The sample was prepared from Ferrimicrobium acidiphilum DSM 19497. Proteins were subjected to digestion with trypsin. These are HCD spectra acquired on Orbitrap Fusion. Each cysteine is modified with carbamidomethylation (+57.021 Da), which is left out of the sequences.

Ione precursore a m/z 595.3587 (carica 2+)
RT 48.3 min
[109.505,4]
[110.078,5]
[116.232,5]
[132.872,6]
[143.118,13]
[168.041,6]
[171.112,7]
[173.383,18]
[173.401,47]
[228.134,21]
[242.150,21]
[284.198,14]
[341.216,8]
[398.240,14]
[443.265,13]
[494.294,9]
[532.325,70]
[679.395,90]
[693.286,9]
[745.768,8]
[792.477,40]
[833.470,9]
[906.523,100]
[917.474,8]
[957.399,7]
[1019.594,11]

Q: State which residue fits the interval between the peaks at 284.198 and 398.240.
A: Delta = 114.042; match: asparagine (N) (residue mass 114.043).

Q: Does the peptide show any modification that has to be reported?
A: Negative.

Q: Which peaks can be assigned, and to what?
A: {"a2": 143.118, "b2": 171.112, "int(IN)": 228.134, "b3": 284.198, "int(LIN)": 341.216, "b4": 398.240, "b5-NH3": 494.294, "y4": 532.325, "y5": 679.395, "y6": 792.477, "y7": 906.523}

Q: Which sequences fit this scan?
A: GLINLFPFLR
How sure: 99%
Other contenders: none close